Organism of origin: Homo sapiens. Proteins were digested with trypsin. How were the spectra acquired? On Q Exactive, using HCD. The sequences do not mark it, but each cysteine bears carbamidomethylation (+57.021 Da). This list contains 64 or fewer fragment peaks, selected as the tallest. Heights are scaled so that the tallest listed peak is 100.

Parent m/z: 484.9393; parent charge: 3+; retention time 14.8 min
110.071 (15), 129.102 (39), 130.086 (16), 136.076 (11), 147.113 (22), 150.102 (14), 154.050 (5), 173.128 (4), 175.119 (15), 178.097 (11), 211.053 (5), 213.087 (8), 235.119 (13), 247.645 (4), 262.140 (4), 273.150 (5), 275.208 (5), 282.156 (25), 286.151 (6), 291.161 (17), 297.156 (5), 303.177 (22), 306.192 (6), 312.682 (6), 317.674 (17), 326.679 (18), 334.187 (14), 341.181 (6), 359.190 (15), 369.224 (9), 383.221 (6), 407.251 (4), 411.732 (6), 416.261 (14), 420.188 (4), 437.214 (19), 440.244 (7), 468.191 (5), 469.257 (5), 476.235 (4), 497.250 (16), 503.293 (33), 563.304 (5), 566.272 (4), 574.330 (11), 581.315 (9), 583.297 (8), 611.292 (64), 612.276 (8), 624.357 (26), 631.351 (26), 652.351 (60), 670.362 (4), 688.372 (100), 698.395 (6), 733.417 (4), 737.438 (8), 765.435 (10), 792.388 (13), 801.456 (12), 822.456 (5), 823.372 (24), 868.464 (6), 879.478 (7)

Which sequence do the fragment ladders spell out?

Precursor m/z 484.9393 at 3+ works out to 1451.796 Da neutral mass.

Start at 19.018 (water plus a proton) and follow the y series from the C-terminus:
y1 175.119: +156.101 = R
y ion 303.177: +128.058 = perhaps Q, or A + G (order unknown)
y ion 416.261: +113.084 = L/I
y ion 503.293: +87.032 = S
y ion 574.330: +71.037 = A
y ion 631.351: +57.021 = G
y ion 688.372: +57.021 = G
y ion 801.456: +113.084 = L/I
Last y ion to MH+: 651.35 = a gap of unknown composition

The b ladder begins at 1.007 (a proton) and is read from the N-terminus:
b ion 407.251: +406.244 = a gap of unknown composition
b ion 581.315: +174.064 = possibly S + S
b ion 652.351: +71.036 = A
b ion 765.435: +113.084 = L/I
b ion 822.456: +57.021 = G
b ion 879.478: +57.022 = G

These steps get as far as <gap 406.244><gap 174.064>ALGGASL<gap 128.058>R, leaving the gaps open. Each L may be isoleucine.

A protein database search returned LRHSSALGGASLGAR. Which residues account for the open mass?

- LRH: calculated 406.244, observed 406.244
- SS: calculated 174.064, observed 174.064
- GA: calculated 128.059, observed 128.058
Total: 1451.796 Da calculated, 1451.796 Da from the precursor.

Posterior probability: 99%
Identified fragments: 175.119: y1, 303.177: y3, 416.261: y4, 503.293: y5, 574.330: y6, 631.351: y7, 688.372: y8, 801.456: y9, 670.362: y14^2, 407.251: b3, 247.645: b4^2, 581.315: b5, 291.161: b5^2, 652.351: b6, 326.679: b6^2, 765.435: b7, 383.221: b7^2, 822.456: b8, 411.732: b8^2, 879.478: b9, 440.244: b9^2, 286.151: y3-NH3, 563.304: b5-H2O, 282.156: b5-H2O^2, 317.674: b6-H2O^2, 624.357: a6, 737.438: a7, 359.190: int(SSAL), 110.071: immonium H